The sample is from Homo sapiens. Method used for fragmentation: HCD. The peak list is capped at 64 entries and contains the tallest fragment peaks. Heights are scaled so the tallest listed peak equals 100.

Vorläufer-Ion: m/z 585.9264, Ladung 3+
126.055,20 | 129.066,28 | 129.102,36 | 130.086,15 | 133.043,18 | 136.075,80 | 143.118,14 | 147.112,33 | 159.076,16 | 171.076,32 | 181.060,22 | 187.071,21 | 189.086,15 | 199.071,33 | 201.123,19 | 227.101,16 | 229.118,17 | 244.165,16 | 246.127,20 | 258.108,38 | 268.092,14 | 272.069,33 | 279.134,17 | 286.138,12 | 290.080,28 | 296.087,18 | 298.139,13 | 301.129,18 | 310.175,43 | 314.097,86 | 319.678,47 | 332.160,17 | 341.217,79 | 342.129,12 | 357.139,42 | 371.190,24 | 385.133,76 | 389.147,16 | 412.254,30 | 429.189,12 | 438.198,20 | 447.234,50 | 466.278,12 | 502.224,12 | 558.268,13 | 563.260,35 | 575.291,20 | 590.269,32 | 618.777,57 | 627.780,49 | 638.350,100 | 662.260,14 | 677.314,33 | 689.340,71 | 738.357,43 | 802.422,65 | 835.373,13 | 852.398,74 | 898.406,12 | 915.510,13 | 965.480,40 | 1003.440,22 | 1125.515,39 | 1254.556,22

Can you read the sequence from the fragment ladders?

Given a precursor m/z of 585.9264 and a charge of 3+, the neutral mass equals 1754.757 Da.

y series, reading in from the C-terminus, initial value water plus a proton (19.018):
y1 147.112: +128.094 = K
y2 310.175: +163.063 = Y
y3 447.234: +137.059 = H
y4 575.291: +128.057 = Q
y5 738.357: +163.066 = Y
y6 852.398: +114.041 = N
y7 965.480: +113.082 = L/I
y8 1125.515: +160.035 = C(+57.02)
y9 1254.556: +129.041 = E
The last y ion falls 501.21 short of MH+, which corresponds to a gap, not read here

Together the steps give [501.21 Da]EC(+57.02)LNYQHYK, with each open stretch written as its mass. Mass does not tell L from I, so L stands for either.

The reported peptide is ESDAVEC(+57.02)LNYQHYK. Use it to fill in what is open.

The gap of 501.21 is ESDAV, calculated 501.207.
Total: 1754.757 Da calculated, 1754.757 Da from the precursor.

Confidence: 0.99
Assigned peaks: y1-H2O (129.10), y1-NH3 (130.09), immonium C(cam) (133.04), immonium Y (136.08), y1 (147.11), int(DA-CO) (159.08), int(DA) (187.07), a2 (189.09), b2-H2O (199.07), int(VE-CO) (201.12), int(VE) (229.12), int(EC(+57.02)-H2O) (272.07), int(DAV) (286.14), int(EC(+57.02)) (290.08), int(HY) (301.13), y2 (310.18), b3-H2O (314.10), b4-H2O (385.13), int(VEC(+57.02)) (389.15), int(YQH) (429.19), y3 (447.23), y4-NH3 (558.27), y8^2 (563.26), y4 (575.29), y9-H2O^2 (618.78), y9^2 (627.78), y10^2 (677.31), y5 (738.36), y6-NH3 (835.37), y6 (852.40), y7 (965.48), y8 (1125.52), y9 (1254.56)
Probable co-eluting peptide: FKQEPEDELPEAPPK [z=3] - y2 (244.17), y3 (341.22), y4 (412.25), y6 (638.35), b8 (1003.44)